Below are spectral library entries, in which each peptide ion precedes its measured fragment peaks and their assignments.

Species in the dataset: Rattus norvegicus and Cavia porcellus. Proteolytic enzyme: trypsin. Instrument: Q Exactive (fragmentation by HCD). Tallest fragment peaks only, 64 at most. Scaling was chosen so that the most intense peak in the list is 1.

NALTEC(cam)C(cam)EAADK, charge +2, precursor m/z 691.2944
101.072 / 0.19
102.056 / 0.20 imm. E
110.072 / 0.58
113.072 / 0.10
115.087 / 0.13
120.081 / 0.43
127.087 / 0.12
129.066 / 0.11
129.103 / 1.00 y1-H2O
130.087 / 0.35 y1-NH3
133.044 / 0.18 imm. C(cam)
136.076 / 0.48
141.066 / 0.23
141.103 / 0.09
147.113 / 0.54 y1
155.082 / 0.26
157.134 / 0.69
158.093 / 0.56 a2
169.098 / 0.10
171.114 / 0.08
172.109 / 0.10
173.129 / 0.17
175.120 / 0.47
181.061 / 0.12
183.113 / 0.08
185.093 / 0.09
185.129 / 0.32
185.165 / 0.12
186.088 / 0.40 b2
186.123 / 0.10
187.145 / 0.11
197.129 / 0.15
198.088 / 0.11
199.073 / 0.10
199.108 / 0.10
200.140 / 0.10
201.124 / 0.13
202.083 / 0.08
204.135 / 0.23
213.088 / 0.11
213.160 / 0.09
215.140 / 0.18
226.119 / 0.16
227.103 / 0.09
228.135 / 0.09
231.097 / 0.10
240.135 / 0.24
243.133 / 0.10
244.166 / 0.14
258.102 / 0.08
262.142 / 0.14 y2
282.146 / 0.11 b3-NH3
290.081 / 0.10
299.172 / 0.25 b3
301.188 / 0.11
315.167 / 0.14 y3-H2O
333.178 / 0.16 y3
361.118 / 0.10 int(C(cam)EA)
404.216 / 0.16 y4
446.262 / 0.10
450.112 / 0.09 int(EC(cam)C(cam))
638.365 / 0.26
877.496 / 0.10
934.516 / 0.11
Match probability: 0.99

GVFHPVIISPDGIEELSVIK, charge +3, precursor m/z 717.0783
167.093 / 0.31
169.134 / 0.18
175.120 / 0.74
185.165 / 0.24
195.089 / 0.38
197.130 / 0.27
199.181 / 0.19
200.141 / 0.22
201.124 / 0.24
213.088 / 0.52
215.140 / 0.25 y4-NH3 2+
221.129 / 0.54
222.088 / 0.22
227.103 / 0.18
228.135 / 0.19
233.129 / 0.29
233.165 / 0.19
239.115 / 0.94
243.134 / 0.16
249.122 / 0.18
249.160 / 0.30
259.093 / 0.17
260.198 / 0.26 y2
261.125 / 0.18
262.120 / 0.24
270.110 / 0.34 int(PDG)
285.135 / 0.18
312.157 / 0.23
337.188 / 0.27
353.158 / 0.33
354.169 / 0.20
355.199 / 0.33
413.230 / 0.40 a4
441.229 / 0.51 b4
442.226 / 0.18
446.301 / 0.19 y4
472.278 / 0.20
540.272 / 0.16
559.382 / 0.22 y5
637.350 / 0.58 b6
638.343 / 0.22
688.430 / 0.19 y6
722.431 / 0.24
750.433 / 0.86 b7
770.400 / 0.16
778.406 / 1.00
817.466 / 0.55 y7
863.512 / 0.30 b8
864.503 / 0.29
885.443 / 0.33
899.482 / 0.21
950.549 / 0.23 b9
956.486 / 0.40
957.002 / 0.16
987.577 / 0.23 y9
1002.538 / 0.24
1016.481 / 0.17
1089.529 / 0.27
1102.585 / 0.23 y10
1117.545 / 0.22
1131.604 / 0.18
1188.582 / 0.40
1278.656 / 0.17
1538.763 / 0.20
Match probability: 0.99

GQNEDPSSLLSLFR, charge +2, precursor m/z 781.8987
110.072 / 0.07
112.088 / 0.03 imm. R-NH3
113.071 / 0.03
113.402 / 0.02
120.081 / 0.18 imm. F
129.066 / 0.07
129.102 / 0.09
130.066 / 0.02
130.087 / 0.03
136.076 / 0.13
141.067 / 0.03
143.118 / 0.03
147.113 / 0.05
152.035 / 0.03
157.097 / 0.03 int(PS-CO)
159.093 / 0.02
162.925 / 0.03
169.061 / 0.14 b2-NH3
169.134 / 0.05
171.114 / 0.04
172.071 / 0.03
175.119 / 0.14 y1
183.113 / 0.03 int(SL-H2O)
183.148 / 0.03
185.092 / 0.05 int(PS)
186.088 / 0.20 b2
197.130 / 0.03
199.181 / 0.03
200.140 / 0.03
201.125 / 0.06 int(SL)
209.056 / 0.03
211.147 / 0.04
216.099 / 0.05 int(NE-CO)
226.084 / 0.07 int(NE-H2O)
227.067 / 0.06
244.094 / 0.13 int(NE)
254.115 / 0.04
254.150 / 0.03
283.105 / 0.09 b3-NH3
296.199 / 0.04
300.130 / 0.06 b3
305.160 / 0.04 y2-NH3
311.174 / 0.03
312.155 / 0.03
322.188 / 0.05 y2
329.895 / 0.03
342.093 / 0.03
359.123 / 0.06 int(NED)
435.275 / 0.06 y3
493.975 / 0.04
522.306 / 0.17 y4
527.176 / 0.04 b5-NH3
635.390 / 0.15 y5
636.404 / 0.04
748.470 / 0.06 y6
835.506 / 0.11 y7
922.542 / 0.10 y8
923.531 / 0.05
1001.590 / 0.08 y9-H2O
1019.594 / 1.00 y9
1134.613 / 0.10 y10
1270.693 / 0.04
1419.494 / 0.04
1475.319 / 0.04
Match probability: 0.99

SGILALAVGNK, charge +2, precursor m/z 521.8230
74.061 / 0.04
84.045 / 0.13
84.081 / 0.18 imm. K-NH3
86.097 / 1.00 imm. L/I
87.056 / 0.04 imm. N
88.040 / 0.02
89.060 / 0.28
91.059 / 0.04
92.418 / 0.03
101.072 / 0.10
102.056 / 0.07
110.072 / 0.15
115.087 / 0.03
120.081 / 0.29
127.087 / 0.02
129.067 / 0.03
129.103 / 0.25 y1-H2O
130.066 / 0.03
130.087 / 0.09 y1-NH3
133.087 / 0.22
136.076 / 0.12
141.103 / 0.04
143.119 / 0.07
147.113 / 0.11 y1
155.082 / 0.04
157.134 / 0.07
158.093 / 0.04
159.093 / 0.04
159.114 / 0.03
167.056 / 0.06
169.097 / 0.03
169.135 / 0.03
171.113 / 0.04
173.129 / 0.06
175.120 / 0.13
177.114 / 0.04
183.114 / 0.02
183.150 / 0.02
185.129 / 0.07
186.089 / 0.02
187.108 / 0.04
187.145 / 0.06
197.130 / 0.04
199.181 / 0.04
201.124 / 0.05
215.140 / 0.03
217.134 / 0.03
226.120 / 0.02
227.177 / 0.02
233.165 / 0.03
235.145 / 0.02
244.167 / 0.02
256.167 / 0.02 int(ALA)
258.146 / 0.05 b3
260.198 / 0.03
261.157 / 0.04 y2
299.063 / 0.09
300.063 / 0.10
301.060 / 0.08
318.179 / 0.04 y3
345.979 / 0.03
346.976 / 0.02
417.249 / 0.02 y4
488.285 / 0.02 y5
Match probability: 0.99